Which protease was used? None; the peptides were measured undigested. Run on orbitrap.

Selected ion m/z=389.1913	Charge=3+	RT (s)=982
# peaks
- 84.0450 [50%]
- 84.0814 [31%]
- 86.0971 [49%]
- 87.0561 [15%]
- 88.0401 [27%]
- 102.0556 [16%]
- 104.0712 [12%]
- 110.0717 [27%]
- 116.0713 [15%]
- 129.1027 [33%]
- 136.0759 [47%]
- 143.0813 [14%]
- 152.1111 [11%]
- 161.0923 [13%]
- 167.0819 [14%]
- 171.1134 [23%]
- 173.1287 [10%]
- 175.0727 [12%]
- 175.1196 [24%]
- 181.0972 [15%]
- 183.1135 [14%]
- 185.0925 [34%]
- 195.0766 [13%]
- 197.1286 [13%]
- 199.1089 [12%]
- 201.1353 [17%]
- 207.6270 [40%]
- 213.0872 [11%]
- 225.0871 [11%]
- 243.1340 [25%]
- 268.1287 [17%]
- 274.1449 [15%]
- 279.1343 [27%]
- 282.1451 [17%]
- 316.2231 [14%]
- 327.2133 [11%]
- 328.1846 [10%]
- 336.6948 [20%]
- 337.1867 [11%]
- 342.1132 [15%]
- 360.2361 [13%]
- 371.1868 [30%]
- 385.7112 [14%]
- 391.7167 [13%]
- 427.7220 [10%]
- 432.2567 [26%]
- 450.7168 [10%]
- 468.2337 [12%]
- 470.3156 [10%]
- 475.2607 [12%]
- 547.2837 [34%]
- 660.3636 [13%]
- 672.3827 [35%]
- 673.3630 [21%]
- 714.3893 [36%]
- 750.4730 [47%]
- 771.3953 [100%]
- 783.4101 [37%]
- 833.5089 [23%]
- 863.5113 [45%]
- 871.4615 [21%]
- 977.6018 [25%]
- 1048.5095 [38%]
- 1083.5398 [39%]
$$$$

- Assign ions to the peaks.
  y2(2+) +RK	152.1111
y3 +E	432.2567
y4 +D	547.2837
y4(2+)	274.1449
y5 +I	660.3636
y7(2+) +M[Oxidation]Q	468.2337
y1-H2O	129.1027
y3-H2O(2+)	207.6270
y6-NH3	771.3953
y6-H2O(2+)	385.7112
y7-CH4SO	871.4615
b2-H2O	213.0872
a1	102.0556
Imm-E-H2O	84.0450
Imm-K-NH3	84.0814
Imm-L/I	86.0971
Imm-D	88.0401

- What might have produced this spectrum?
  ETM[Oxidation]QIDERK - 90%

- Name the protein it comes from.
  Pre-mRNA-splicing factor SLU7 (SLU7, O95391), residues 541 to 549.

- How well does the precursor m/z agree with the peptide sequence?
  The deviation from the calculated m/z of 389.1888 is +6.5 ppm.

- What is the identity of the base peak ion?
  m/z 771.3953 corresponds to y6-NH3, i.e. the last 6 residues (QIDERK), charge 1+ after loss of ammonia.

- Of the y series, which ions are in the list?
  y2, y3, y4, y5 and y7.